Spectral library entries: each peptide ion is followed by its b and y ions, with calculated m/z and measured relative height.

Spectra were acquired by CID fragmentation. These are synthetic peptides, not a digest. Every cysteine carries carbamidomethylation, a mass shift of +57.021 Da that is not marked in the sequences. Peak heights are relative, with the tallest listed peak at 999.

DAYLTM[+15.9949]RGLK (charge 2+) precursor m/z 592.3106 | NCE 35
350.135  300 b(3)
417.747  100 y(7) 2+
463.219  100 b(4)
473.319  100 y(4)
499.279  450 y(8) 2+
534.797  999 y(9) 2+
564.266  100 b(5)
620.355  100 y(5)
721.403  400 y(6)
834.487  250 y(7)
867.403  50 b(7)
924.424  50 b(8)
1037.508  350 b(9)

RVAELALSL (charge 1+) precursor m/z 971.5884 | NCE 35
327.214  60 b(3)
456.257  579 b(4)
569.341  160 b(5)
640.378  360 b(6)
753.462  370 b(7)
840.494  999 b(8)

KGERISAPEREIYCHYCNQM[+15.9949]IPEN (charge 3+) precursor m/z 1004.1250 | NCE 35
359.156  130 y(3)
472.240  20 y(4)
627.333  30 b(11) 2+
683.875  30 b(12) 2+
742.421  10 b(7)
765.407  80 b(13) 2+
845.422  20 b(14) 2+
879.358  60 y(13) 2+
913.952  90 b(15) 2+
968.516  100 b(9)
995.484  50 b(16) 2+
1075.499  10 b(17) 2+
1124.617  10 b(10)
1132.520  80 b(18) 2+
1184.471  10 y(9)
1196.550  80 b(19) 2+
1270.067  110 b(20) 2+
1321.530  20 y(10)
1326.609  999 b(21) 2+
1348.604  10 y(21) 2+
1481.561  10 y(11)

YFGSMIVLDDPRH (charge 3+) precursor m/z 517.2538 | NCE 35
205.119  30 y(3) 2+
311.139  160 b(2)
312.178  30 y(2)
368.160  10 b(3)
376.688  30 y(6) 2+
409.231  110 y(3)
426.222  20 y(7) 2+
482.764  30 y(8) 2+
524.258  30 y(4)
548.284  30 y(9) 2+
591.800  40 y(10) 2+
620.311  999 y(11) 2+
639.284  70 y(5)
693.845  250 y(12) 2+
697.842  30 b(12) 2+
699.317  40 b(6)
752.369  60 y(6)
798.385  30 b(7)
851.437  30 y(7)

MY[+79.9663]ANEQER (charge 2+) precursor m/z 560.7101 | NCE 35
175.119  40 y(1)
304.162  120 y(2)
375.077  599 b(2)
432.220  270 y(3)
446.115  220 b(3)
495.190  20 y(7) 2+
675.306  310 y(5)
689.200  130 b(5)
746.343  999 y(6)
817.259  40 b(6)
946.301  50 b(7)
989.372  270 y(7)

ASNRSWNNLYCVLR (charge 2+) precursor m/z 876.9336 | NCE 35
288.203  59 y(2)
387.271  147 y(3)
429.220  294 b(4)
465.712  29 b(8) 2+
516.253  147 b(5)
522.255  59 b(9) 2+
526.271  59 y(8) 2+
547.302  411 y(4)
603.786  59 b(10) 2+
619.311  59 y(9) 2+
662.827  59 y(10) 2+
683.802  59 b(11) 2+
702.332  147 b(6)
710.365  705 y(5)
733.336  29 b(12) 2+
740.878  294 y(11) 2+
789.878  353 b(13) 2+
797.899  264 y(12) 2+
816.375  235 b(7)
823.449  529 y(6)
841.415  176 y(13) 2+
930.418  235 b(8)
937.492  411 y(7)
1043.502  382 b(9)
1051.535  646 y(8)
1206.565  558 b(10)
1237.615  588 y(9)
1324.647  999 y(10)
1366.596  147 b(11)
1465.664  235 b(12)
1578.748  558 b(13)

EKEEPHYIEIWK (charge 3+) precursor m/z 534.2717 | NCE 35
494.766  125 y(7) 2+
513.748  125 b(8) 2+
516.230  250 b(4)
543.293  999 y(8) 2+
607.814  62 y(9) 2+
672.335  312 y(10) 2+
688.403  125 y(5)
851.466  250 y(6)

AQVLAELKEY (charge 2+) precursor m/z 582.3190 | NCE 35
182.081  270 y(1)
200.103  350 b(2)
299.171  420 b(3)
311.124  230 y(2)
412.255  250 b(4)
427.261  30 b(8) 2+
439.219  440 y(3)
482.771  50 y(8) 2+
483.293  310 b(5)
491.782  410 b(9) 2+
546.800  30 y(9) 2+
552.303  250 y(4)
612.335  220 b(6)
681.345  390 y(5)
725.419  769 b(7)
752.383  739 y(6)
853.514  669 b(8)
865.467  779 y(7)
964.535  649 y(8)
982.557  999 b(9)

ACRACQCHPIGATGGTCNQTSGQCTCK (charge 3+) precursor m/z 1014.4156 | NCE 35
377.155  10 y(6) 2+
388.176  30 b(3)
408.191  30 y(3)
420.671  50 y(7) 2+
454.170  30 b(7) 2+
522.700  70 b(8) 2+
568.222  90 y(4)
571.226  90 b(9) 2+
592.245  10 y(10) 2+
619.244  50 b(5)
627.768  260 b(10) 2+
656.279  100 b(11) 2+
691.797  140 b(12) 2+
696.280  40 y(5)
742.321  40 b(13) 2+
747.302  70 b(6)
753.302  160 y(6)
779.806  20 y(14) 2+
830.330  20 y(15) 2+
840.334  270 y(7)
849.867  40 b(16) 2+
865.848  30 y(16) 2+
894.359  60 y(17) 2+
907.333  190 b(7)
929.882  190 b(17) 2+
941.382  220 y(8)
986.903  50 b(18) 2+
999.427  350 y(19) 2+
1044.392  999 b(8)
1050.933  200 b(19) 2+
1067.957  20 y(20) 2+
1069.440  30 y(9)
1101.456  70 b(20) 2+
1141.445  20 b(9)
1147.972  40 y(21) 2+
1183.483  90 y(10)
1237.512  180 b(23) 2+
1254.529  150 b(10)
1311.550  20 b(11)
1317.528  60 b(24) 2+
1343.514  110 y(11)
1382.587  50 b(12)
1444.561  60 y(12)
1448.067  100 b(26) 2+
1483.635  10 b(13)
1540.657  30 b(14)
1558.604  90 y(14)
1659.652  80 y(15)
1730.689  30 y(16)
1787.711  150 y(17)
1997.847  20 y(19)